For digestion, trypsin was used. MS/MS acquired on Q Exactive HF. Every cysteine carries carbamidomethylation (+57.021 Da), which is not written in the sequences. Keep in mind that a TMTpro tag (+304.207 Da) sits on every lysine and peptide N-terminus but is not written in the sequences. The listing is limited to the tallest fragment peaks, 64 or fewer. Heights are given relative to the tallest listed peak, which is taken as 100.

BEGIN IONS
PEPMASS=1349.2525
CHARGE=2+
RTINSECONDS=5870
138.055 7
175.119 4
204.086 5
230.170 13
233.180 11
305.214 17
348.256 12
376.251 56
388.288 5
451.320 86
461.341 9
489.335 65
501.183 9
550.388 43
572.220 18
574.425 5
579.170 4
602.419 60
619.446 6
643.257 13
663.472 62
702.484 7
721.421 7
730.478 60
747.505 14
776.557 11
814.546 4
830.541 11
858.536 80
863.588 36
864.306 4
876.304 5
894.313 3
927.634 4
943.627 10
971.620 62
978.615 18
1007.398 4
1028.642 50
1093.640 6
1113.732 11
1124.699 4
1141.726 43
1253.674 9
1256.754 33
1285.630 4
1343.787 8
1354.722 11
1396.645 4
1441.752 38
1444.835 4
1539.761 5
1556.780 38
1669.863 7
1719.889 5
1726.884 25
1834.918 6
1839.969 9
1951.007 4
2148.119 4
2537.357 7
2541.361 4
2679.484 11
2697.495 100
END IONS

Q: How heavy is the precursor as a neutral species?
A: By the relation M = (m/z − 1.00728) × 2, M is 2696.490 Da.

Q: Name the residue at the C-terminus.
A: Lysine, i.e. K.

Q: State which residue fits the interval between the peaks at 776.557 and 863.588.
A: The match is serine (S): gap 87.031, residue mass 87.032.

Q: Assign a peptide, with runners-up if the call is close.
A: AILQQLGLN(+0.98)STCDDSILVK, very strong

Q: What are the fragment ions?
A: prec = 2697.495, y1 = 451.320, b5 = 858.536, b2 = 489.335, b6 = 971.620, y3 = 663.472, b4 = 730.478, b3 = 602.419, b1 = 376.251, b7 = 1028.642, y2 = 550.388, b8 = 1141.726, y11 = 1556.780, y10 = 1441.752, y5 = 863.588, b9 = 1256.754, y13 = 1726.884, y6 = 978.615, whole tag = 305.214, a1 = 348.256, y9 = 1354.722, y4 = 776.557, a5 = 830.541, a8 = 1113.732, a6 = 943.627, y8 = 1253.674, y14 = 1839.969, a2 = 461.341, b10 = 1343.787, a4 = 702.484, y12 = 1669.863, y7 = 1093.640, b14 = 1834.918, a3 = 574.425, b13 = 1719.889, y11-17 = 1539.761, b8-17 = 1124.699, b11 = 1444.835, y15-17 = 1951.007, b17 = 2148.119

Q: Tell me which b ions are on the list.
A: b1, b2, b3, b4, b5, b6, b7, b8, b9, b10, b11, b13, b14 and b17.

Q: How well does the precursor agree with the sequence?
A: The m/z calculates to 1349.2531, so the error is -0.4 ppm.

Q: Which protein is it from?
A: Hexokinase-1 (Hk1, P05708), residues 802 to 820.

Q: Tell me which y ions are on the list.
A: y1, y2, y3, y4, y5, y6, y7, y8, y9, y10, y11, y12, y13 and y14.